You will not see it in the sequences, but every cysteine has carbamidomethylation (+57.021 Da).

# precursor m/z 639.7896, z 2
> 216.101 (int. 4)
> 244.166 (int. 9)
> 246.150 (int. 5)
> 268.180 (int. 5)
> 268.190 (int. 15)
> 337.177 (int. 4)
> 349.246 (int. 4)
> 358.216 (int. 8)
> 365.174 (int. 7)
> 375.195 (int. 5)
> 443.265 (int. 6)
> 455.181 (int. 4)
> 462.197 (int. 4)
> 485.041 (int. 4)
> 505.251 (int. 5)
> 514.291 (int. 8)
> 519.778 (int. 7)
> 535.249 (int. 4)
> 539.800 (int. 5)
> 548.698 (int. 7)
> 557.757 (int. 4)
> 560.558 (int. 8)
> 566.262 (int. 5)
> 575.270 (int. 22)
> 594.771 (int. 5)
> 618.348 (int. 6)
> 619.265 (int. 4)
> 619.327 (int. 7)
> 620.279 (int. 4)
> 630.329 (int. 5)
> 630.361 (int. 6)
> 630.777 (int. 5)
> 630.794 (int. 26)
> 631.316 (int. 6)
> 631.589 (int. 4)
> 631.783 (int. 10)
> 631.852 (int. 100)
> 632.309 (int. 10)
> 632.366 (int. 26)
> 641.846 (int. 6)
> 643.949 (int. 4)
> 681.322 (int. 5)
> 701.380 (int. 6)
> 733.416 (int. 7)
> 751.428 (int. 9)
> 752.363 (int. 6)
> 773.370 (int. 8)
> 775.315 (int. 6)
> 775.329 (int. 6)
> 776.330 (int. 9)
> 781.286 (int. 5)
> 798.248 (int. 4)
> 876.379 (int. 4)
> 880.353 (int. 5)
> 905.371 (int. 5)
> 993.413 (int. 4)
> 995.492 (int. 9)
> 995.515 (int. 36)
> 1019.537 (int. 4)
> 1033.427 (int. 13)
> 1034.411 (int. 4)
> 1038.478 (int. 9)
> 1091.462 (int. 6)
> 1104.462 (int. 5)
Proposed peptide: ERITCDEEAR
Confidence: probable
Modifications: only the fixed ones
Molecular formula: C49H83N17O21S
Intensity explained: 13%
Backbone bonds with an ion: 8 of 9
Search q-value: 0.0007
Source protein: ATP-dependent RNA helicase SrmB (NEF87_000481, A0ABY6HL95)
Protein positions: 1391-1400
Residues the ladder does not order: T4-C5
What each peak is: [(375.195, "y3"), (619.265, "y5"), (880.353, "y7"), (993.413, "y8"), (575.270, "y9²⁺"), (775.329, "b6"), (1033.427, "b8"), (1104.462, "b9"), (566.262, "y9-H2O²⁺"), (630.777, "prec-H2O²⁺")]

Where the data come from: Organism(s): Candidatus Lokiarchaeum ossiferum. Experimental condition: material: formaldehyde-crosslinked cell lysate; treatment: anti-Lokiactin antibody pull-down; extract: immunoprecipitation, on-bead digest. Proteins were digested with trypsin. Mass spectrometer: timsTOF HT.